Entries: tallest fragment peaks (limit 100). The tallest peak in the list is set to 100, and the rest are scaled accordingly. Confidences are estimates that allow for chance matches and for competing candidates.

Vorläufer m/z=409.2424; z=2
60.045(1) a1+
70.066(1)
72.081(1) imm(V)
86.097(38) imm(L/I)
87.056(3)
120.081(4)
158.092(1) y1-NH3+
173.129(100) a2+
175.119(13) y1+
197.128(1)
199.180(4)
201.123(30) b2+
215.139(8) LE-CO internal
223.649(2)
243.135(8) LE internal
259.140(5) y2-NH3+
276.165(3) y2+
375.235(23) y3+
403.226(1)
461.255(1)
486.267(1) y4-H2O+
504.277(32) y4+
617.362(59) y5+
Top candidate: SLLEVTR
Confidence: 99%
PTMs: none; Monoisotopic mass: 816.4705 Da; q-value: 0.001; Precursor neutral mass: 816.470 Da

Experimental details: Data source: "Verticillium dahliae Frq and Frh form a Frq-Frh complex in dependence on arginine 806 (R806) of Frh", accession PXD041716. The specimen is from Verticillium dahliae JR2. Conditions of this sample: strain: JR2; material: mycelium; medium: simulated xylem medium; time: 2 days; extract: GFP pull-down eluate. Proteins were subjected to digestion with trypsin. MS/MS acquired on Q Exactive HF. Fragments with a clear isotope pattern were recalculated as singly charged ions.